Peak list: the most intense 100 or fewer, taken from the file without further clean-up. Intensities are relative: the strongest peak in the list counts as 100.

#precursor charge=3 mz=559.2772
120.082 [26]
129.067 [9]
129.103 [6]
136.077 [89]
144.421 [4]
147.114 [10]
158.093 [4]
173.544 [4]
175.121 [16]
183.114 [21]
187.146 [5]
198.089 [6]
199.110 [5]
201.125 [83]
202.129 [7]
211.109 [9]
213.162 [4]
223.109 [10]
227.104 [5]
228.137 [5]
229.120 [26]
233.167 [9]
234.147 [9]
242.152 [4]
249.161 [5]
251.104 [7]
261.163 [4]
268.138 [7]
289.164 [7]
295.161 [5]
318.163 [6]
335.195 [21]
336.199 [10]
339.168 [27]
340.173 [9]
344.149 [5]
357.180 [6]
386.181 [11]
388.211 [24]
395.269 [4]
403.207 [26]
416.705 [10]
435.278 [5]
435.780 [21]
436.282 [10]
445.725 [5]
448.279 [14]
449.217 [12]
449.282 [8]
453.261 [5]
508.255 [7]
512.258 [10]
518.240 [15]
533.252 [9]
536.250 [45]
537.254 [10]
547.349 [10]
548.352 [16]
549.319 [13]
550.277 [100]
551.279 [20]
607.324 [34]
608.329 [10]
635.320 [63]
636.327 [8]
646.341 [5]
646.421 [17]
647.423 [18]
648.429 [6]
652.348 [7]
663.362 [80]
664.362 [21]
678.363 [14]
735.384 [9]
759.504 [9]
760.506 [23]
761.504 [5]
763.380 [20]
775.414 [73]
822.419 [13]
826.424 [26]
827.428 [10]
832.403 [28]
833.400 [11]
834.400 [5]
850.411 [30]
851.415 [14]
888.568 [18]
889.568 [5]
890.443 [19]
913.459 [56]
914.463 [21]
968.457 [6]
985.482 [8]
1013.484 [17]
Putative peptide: RYESVQSYLFNNR (99%)
Formula: C74H110N22O23 | Theoretical neutral mass: 1674.8114 Da | Precursor error: -1.0 ppm | Share of listed intensity explained: 59% | Bond coverage: 10 of 12 | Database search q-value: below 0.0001 | Order not fixed by the main ion series: R1-E3
Identified fragments:
ion	m/z
immonium F	120.08
immonium Y	136.08
y(1)-NH3	158.09
y(1)	175.12
int. SY-CO	223.11
int. VQ	228.14
int. LF-CO	233.17
int. SY	251.10
int. LF	261.16
y(2)	289.16
b(5) 2+	318.16
y(3)-NH3	386.18
y(3)	403.21
b(7)-H2O 2+	416.71
b(3)	449.22
a(4)	508.26
y(8)-H2O 2+	512.26
b(4)-H2O	518.24
y(4)-NH3	533.25
b(4)	536.25
b(4) iso1	537.25
y(4)	550.28
y(4) iso1	551.28
a(5)	607.32
a(5) iso1	608.33
b(5)	635.32
b(5) iso1	636.33
y(5)-NH3	646.34
y(5)	663.36
y(5) iso1	664.36
a(6)	735.38
b(6)	763.38
a(7)	822.42
y(6)	826.42
y(6) iso1	827.43
b(7)-H2O	832.40
b(7)-H2O iso1	833.40
b(7)-H2O iso2	834.40
b(7)	850.41
b(7) iso1	851.42
y(7)	913.46
y(7) iso1	914.46
a(8)	985.48
b(8)	1013.48

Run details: The peptides come from proteins digested with trypsin. Measured on Orbitrap Exploris 480 (HCD).